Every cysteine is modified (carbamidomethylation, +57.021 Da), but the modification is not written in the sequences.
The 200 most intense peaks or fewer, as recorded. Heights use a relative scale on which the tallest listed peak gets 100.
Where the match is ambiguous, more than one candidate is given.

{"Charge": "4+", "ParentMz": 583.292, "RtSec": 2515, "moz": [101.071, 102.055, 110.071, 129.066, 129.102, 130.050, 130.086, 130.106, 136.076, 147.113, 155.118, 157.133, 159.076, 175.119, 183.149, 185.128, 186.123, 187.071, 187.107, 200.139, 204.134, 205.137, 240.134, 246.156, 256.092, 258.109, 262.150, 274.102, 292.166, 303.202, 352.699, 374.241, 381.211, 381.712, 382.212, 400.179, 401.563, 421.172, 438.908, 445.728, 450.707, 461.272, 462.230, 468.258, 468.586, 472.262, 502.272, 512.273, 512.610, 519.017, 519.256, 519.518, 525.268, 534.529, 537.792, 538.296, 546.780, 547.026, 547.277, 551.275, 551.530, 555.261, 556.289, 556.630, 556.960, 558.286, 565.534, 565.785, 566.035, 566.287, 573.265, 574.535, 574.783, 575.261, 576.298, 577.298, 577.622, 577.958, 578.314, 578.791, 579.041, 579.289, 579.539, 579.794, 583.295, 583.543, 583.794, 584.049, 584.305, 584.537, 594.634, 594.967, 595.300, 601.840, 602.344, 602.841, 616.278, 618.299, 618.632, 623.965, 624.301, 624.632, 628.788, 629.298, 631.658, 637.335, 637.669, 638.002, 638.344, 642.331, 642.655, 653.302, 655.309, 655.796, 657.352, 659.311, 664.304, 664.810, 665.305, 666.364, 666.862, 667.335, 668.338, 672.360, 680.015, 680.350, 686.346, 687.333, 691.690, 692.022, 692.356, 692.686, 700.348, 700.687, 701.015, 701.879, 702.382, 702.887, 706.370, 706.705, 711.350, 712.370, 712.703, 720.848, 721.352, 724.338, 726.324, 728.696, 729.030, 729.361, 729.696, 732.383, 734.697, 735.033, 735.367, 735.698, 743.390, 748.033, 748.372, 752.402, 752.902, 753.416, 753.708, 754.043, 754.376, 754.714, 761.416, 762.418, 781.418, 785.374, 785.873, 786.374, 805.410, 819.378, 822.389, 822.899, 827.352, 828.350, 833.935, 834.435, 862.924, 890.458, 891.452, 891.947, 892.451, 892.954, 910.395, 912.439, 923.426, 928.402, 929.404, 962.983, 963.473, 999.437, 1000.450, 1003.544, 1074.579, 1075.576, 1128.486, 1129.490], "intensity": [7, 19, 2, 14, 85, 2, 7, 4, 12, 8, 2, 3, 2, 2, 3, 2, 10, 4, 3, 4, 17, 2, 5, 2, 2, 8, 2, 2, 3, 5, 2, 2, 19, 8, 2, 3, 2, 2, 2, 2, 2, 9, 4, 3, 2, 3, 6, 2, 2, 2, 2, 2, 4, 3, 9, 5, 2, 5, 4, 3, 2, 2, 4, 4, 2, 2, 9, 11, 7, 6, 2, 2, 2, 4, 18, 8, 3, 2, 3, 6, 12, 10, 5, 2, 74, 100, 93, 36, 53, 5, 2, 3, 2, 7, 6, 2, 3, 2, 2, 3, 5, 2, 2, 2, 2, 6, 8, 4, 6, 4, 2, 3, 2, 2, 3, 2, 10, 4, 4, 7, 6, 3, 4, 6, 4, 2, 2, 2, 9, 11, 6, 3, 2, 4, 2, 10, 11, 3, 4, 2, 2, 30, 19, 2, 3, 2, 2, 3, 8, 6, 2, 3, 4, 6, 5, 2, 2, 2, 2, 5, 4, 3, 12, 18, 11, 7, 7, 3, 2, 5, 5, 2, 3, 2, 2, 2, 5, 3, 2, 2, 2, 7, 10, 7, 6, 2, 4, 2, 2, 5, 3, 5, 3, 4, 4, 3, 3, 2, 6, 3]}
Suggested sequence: AGEYKDYTAEKAIEGKDSAVGK
Reliability: 0.99
Alternatives: none
Mods: none | Chemical formula: C101H160N26O37 | Intensity explained: 77% | Bonds covered: 21 of 21 | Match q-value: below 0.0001
Fragment ions: a2 = 101.071 | Imm-E = 102.055 | b2 = 129.066 | y1-H2O = 129.102 | y1-NH3 = 130.086 | y1-H2O M+1 = 130.106 | Imm-Y = 136.076 | y1 = 147.113 | AI-CO internal = 157.133 | SA internal = 159.076 | AI internal = 185.128 | y2-H2O = 186.123 | GE internal = 187.071 | y2-NH3 = 187.107 | KA internal = 200.139 | y2 = 204.134 | y2 M+1 = 205.137 | DSA-H2O internal = 256.092 | b3 = 258.109 | DSA internal = 274.102 | YK internal = 292.166 | y3 = 303.202 | y7 2+ = 352.699 | y4 = 374.241 | y8 2+ = 381.211 | y8 2+ M+1 = 381.712 | y8 2+ M+2 = 382.212 | y12 3+ = 401.563 | b4 = 421.172 | y9 2+ = 445.728 | y5 = 461.272 | y14 3+ = 468.258 | y10 2+ = 502.272 | y19 4+ = 519.017 | y11 2+ = 537.792 | y11 2+ M+1 = 538.296 | y20 4+ = 551.275 | y20 4+ M+1 = 551.530 | y16 3+ = 556.289 | y6-H2O = 558.286 | y21 4+ = 565.534 | y21 4+ M+1 = 565.785 | y21 4+ M+2 = 566.035 | y21 4+ M+3 = 566.287 | y6 = 576.298 | y6 M+1 = 577.298 | prec-H2O 4+ = 578.791 | prec-NH3 4+ = 579.041 | prec-NH3 4+ M+1 = 579.289 | prec-NH3 4+ M+2 = 579.539 | prec-NH3 4+ M+3 = 579.794 | prec 4+ = 583.295 | prec 4+ M+1 = 583.543 | prec 4+ M+2 = 583.794 | prec 4+ M+3 = 584.049 | y17 3+ = 594.634 | y17 3+ M+1 = 594.967 | y17 3+ M+2 = 595.300 | y12 2+ = 601.840 | y12 2+ M+1 = 602.344 | y12 2+ M+2 = 602.841 | b17 3+ = 623.965 | b17 3+ M+1 = 624.301 | b17 3+ M+2 = 624.632 | b11 2+ = 628.788 | y18 3+ = 637.335 | y18 3+ M+1 = 637.669 | y18 3+ M+2 = 638.002 | b12-H2O 2+ = 655.309 | b12-NH3 2+ = 655.796 | y13-H2O 2+ = 657.352 | b6 = 664.304 | b6 M+1 = 665.305 | y13 2+ = 666.364 | y13 2+ M+1 = 666.862 | y19 3+ = 691.690 | y19 3+ M+1 = 692.022 | y19 3+ M+2 = 692.356 | y19 3+ M+3 = 692.686 | y14 2+ = 701.879 | y14 2+ M+1 = 702.382 | y14 2+ M+2 = 702.887 | b13 2+ = 720.848 | b13 2+ M+1 = 721.352 | b21 3+ = 728.696 | b21 3+ M+1 = 729.030 | b21 3+ M+2 = 729.361 | b21 3+ M+3 = 729.696 | y20 3+ = 734.697 | y20 3+ M+1 = 735.033 | y20 3+ M+2 = 735.367 | y20 3+ M+3 = 735.698 | y15 2+ = 752.402 | y15 2+ M+1 = 752.902 | y21 3+ = 753.708 | y21 3+ M+1 = 754.043 | y21 3+ M+2 = 754.376 | y21 3+ M+3 = 754.714 | y8 = 761.416 | y8 M+1 = 762.418 | b14 2+ = 785.374 | b14 2+ M+1 = 785.873 | b14 2+ M+2 = 786.374 | b7 = 827.352 | b7 M+1 = 828.350 | y16 2+ = 833.935 | y16 2+ M+1 = 834.435 | y9 = 890.458 | y17 2+ = 891.452 | y17 2+ M+1 = 891.947 | y17 2+ M+2 = 892.451 | y17 2+ M+3 = 892.954 | b8-H2O = 910.395 | b8 = 928.402 | b8 M+1 = 929.404 | b9 = 999.437 | y10 = 1003.544 | y11 = 1074.579 | y11 M+1 = 1075.576 | b10 = 1128.486 | b10 M+1 = 1129.490

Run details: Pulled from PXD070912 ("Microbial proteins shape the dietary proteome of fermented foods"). Sample details: material: tempeh; extract: SDS lysate, S-Trap tryptic peptides. The digestion used trypsin. For these measurements the instrument was Orbitrap Exploris 480 and fragmentation was done by HCD.